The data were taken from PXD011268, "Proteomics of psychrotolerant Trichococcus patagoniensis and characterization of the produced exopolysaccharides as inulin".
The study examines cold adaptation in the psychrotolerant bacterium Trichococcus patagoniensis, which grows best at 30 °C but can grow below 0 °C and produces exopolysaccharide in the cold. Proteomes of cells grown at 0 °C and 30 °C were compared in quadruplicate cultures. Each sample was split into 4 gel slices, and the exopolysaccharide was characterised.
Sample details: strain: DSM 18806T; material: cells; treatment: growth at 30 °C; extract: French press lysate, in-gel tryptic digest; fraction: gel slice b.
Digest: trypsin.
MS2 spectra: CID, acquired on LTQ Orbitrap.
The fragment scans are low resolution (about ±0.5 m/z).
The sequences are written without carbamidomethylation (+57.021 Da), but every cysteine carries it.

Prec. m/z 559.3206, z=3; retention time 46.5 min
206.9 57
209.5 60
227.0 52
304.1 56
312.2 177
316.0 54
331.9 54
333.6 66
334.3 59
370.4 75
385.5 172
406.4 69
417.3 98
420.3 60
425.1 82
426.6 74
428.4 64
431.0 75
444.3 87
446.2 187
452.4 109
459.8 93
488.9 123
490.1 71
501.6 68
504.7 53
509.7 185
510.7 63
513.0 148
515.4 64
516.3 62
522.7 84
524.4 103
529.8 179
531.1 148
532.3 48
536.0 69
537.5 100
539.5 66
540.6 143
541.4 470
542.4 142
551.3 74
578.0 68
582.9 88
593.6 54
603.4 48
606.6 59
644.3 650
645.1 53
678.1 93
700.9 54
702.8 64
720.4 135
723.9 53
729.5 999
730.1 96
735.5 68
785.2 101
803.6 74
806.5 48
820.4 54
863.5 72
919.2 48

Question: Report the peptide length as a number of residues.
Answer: 16 residues in total.

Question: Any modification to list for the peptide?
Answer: None.

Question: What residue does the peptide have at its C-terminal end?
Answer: The residue is lysine (K).

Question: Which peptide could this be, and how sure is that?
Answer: AFGLTIPLMLKADGTK
Chance of being right: 0.99

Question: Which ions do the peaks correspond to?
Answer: y14^2 (729.5), y12^2 (644.3), b10^2 or y15-H2O^3 (529.8), y14-H2O^2 (720.4), y9^2 (488.9), y10^2 (537.5), y8 (863.5), y4 (420.3), y13^2 (700.9), b6 (603.4)

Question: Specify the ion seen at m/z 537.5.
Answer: m/z 537.5, ion y10^2, the last 10 residues (PLMLKADGTK), charge 2+.